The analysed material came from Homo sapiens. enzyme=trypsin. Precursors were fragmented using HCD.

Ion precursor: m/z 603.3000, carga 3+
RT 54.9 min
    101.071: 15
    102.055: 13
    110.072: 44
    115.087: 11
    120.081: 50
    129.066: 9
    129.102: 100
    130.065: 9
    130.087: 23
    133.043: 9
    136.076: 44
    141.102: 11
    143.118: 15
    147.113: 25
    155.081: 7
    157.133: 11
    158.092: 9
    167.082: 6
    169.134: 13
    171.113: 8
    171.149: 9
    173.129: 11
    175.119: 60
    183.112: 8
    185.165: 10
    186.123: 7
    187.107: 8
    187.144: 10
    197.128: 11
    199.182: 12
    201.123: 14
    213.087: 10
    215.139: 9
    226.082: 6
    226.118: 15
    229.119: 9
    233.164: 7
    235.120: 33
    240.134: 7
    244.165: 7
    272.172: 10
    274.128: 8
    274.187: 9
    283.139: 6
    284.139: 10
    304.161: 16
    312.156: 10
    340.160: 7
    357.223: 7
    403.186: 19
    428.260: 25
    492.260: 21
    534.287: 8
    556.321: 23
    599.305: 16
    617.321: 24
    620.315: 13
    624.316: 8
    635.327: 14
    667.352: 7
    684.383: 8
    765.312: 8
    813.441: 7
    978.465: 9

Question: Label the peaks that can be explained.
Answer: 101.071 imm(Q), 110.072 imm(H), 158.092 y1-NH3, 175.119 y1, 235.120 b2, 274.187 y2, 312.156 internal-PVD, 357.223 y3-CH4SO, 403.186 b3-H2O, 428.260 y4-CH4SO, 492.260 y4, 534.287 b4, 556.321 y5-CH4SO, 617.321 b5-H2O, 620.315 y5, 635.327 b5, 684.383 y6-CH4SO, 813.441 b7-H2O

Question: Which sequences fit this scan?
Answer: HPWITPVDNQQAM[+15.9949]VR
Assignment confidence: very strong, 99%
Other possibilities: none

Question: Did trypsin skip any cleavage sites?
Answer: No, none.

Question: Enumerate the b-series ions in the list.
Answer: b2, b4 and b5.

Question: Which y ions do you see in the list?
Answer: y1, y2, y4 and y5.